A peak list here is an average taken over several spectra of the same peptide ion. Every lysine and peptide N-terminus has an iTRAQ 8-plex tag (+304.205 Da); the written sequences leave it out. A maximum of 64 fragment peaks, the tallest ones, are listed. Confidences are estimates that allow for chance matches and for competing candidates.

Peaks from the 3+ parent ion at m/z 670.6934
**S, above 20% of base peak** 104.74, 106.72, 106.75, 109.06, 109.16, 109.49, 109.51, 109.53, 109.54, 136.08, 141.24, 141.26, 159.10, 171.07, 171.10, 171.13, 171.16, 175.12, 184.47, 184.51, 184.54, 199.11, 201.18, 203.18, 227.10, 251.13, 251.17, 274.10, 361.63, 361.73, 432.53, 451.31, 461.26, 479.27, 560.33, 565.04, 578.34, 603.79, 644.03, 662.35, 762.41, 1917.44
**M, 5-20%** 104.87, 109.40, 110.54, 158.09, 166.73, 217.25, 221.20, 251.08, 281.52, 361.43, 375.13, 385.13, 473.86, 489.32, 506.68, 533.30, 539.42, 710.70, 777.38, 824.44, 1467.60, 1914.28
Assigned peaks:
175.12 → y1
533.30 → y5
662.35 → y6
777.38 → y7
479.27 → b2
578.34 → b3
762.41 → b5
158.09 → y1-NH3
461.26 → b2-H2O
560.33 → b3-H2O
Match: SSVPSLVTSADEVSTAR
Est. probability: 90%
Alternative assignments: n/a
Modifications: only the fixed ones
Formula: C77[13C]7H144N23[15N]O32
Calculated mass: 2009.0584 Da
Backbone bonds with an ion: 7 of 16
Taxon: Arabidopsis thaliana
Residues whose order the peaks leave open: S1-S2, P4-S5, L6-A10, V13-A16

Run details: The sample derives from Arabidopsis thaliana. Fragmentation by HCD.